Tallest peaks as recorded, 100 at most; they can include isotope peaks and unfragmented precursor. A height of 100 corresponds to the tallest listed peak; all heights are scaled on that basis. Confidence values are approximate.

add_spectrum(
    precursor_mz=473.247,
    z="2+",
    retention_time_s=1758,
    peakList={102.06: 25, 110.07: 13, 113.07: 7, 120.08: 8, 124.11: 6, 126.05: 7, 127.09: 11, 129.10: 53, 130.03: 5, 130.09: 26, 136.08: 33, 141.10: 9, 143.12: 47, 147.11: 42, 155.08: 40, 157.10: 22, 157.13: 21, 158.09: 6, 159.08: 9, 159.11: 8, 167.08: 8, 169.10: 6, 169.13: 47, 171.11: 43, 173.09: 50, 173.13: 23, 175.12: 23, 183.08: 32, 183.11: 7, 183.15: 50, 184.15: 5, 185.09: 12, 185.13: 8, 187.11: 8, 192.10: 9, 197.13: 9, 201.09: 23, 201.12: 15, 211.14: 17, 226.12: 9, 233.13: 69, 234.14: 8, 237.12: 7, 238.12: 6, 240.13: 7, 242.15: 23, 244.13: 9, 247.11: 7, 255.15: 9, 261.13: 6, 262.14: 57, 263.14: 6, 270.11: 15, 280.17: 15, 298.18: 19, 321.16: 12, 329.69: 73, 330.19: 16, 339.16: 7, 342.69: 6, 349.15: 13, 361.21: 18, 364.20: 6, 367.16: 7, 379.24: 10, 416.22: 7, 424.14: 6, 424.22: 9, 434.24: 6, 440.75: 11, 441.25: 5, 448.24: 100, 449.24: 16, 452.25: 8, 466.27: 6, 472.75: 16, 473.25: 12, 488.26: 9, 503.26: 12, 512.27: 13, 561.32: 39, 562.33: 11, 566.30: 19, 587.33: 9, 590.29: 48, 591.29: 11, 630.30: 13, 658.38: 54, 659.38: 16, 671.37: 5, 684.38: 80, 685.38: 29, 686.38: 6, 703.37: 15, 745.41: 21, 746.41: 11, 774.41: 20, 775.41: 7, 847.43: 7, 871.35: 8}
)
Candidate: EASPISVDK
ID confidence: almost certain, 99%
Elemental formula: C40H68N10O16; Bond coverage: 7 of 8; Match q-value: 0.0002; From protein: RE68649p (Dmel\CG14966, Q9VZT2); Residues: 38-46; Protein's organism: Drosophila melanogaster; Observed mass: 944.479 Da; Order not fixed by the main ion series: E1-A2
Explained peaks: {"102.06": "a1", "129.10": "y1-H2O", "130.09": "y1-NH3", "147.11": "y1", "173.09": "a2", "183.08": "b2-H2O", "201.09": "b2", "244.13": "y2-H2O", "262.14": "y2", "263.14": "y2 M+1", "270.11": "b3-H2O", "280.17": "int. SPI-H2O", "298.18": "int. SPI", "329.69": "y6 2+", "330.19": "y6 2+ M+1", "361.21": "y3", "364.20": "y7-H2O 2+", "367.16": "b4-H2O", "448.24": "y4", "449.24": "y4 M+1", "473.25": "precursor 2+", "512.27": "int. PISVD", "561.32": "y5", "562.33": "y5 M+1", "658.38": "y6", "659.38": "y6 M+1", "745.41": "y7", "746.41": "y7 M+1"}

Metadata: Derived from Drosophila melanogaster. Proteolysis was carried out with trypsin. The measurements used Q Exactive as the mass spectrometer and HCD for fragmentation.